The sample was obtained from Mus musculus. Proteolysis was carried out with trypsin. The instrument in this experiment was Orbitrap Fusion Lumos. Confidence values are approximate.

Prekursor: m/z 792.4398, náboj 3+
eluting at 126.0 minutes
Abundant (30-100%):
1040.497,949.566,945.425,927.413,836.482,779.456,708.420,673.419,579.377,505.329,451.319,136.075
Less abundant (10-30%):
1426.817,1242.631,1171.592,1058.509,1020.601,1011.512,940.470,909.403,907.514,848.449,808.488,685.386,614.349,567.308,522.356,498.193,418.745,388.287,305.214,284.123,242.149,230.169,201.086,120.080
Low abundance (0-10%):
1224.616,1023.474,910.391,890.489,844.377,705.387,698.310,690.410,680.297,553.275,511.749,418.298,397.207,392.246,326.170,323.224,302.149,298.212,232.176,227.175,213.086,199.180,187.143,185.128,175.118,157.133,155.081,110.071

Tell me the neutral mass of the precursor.
Using (m/z − 1.00728) × 3, the mass is 2374.298 Da.

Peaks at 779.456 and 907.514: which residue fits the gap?
For a gap of 128.058, the match is glutamine (Q), with residue mass 128.059.

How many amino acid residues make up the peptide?
Peptide length = 20 residues.

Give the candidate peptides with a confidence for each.
  QSNNASLETLLALLQAEGAK(+304.21): near certain

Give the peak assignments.
157.133 = internal LA-CO, 185.128 = internal LA, 199.180 = internal LL-CO, 201.086 = internal AE, 227.175 = internal LL, 242.149 = internal LQ, 298.212 = internal LLA, 305.214 = cleaved tag, 451.319 = y1, 498.193 = b5-NH3, 505.329 = y2-NH3, 522.356 = y2, 579.377 = y3, 690.410 = y4-H2O, 698.310 = b7-NH3, 708.420 = y4, 779.456 = y5, 844.377 = b8, 890.489 = y6-NH3, 907.514 = y6, 927.413 = b9-H2O, 945.425 = b9, 1020.601 = y7, 1040.497 = b10-H2O, 1058.509 = b10, 1171.592 = b11, 1224.616 = b12-H2O, 1242.631 = b12

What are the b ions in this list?
b8, b9, b10, b11 and b12.

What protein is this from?
Vacuolar protein sorting-associated protein 37B (Vps37b, Q8R0J7), residues 97 to 116.

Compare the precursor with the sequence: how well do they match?
Calc. m/z 792.4416, error -2.2 ppm.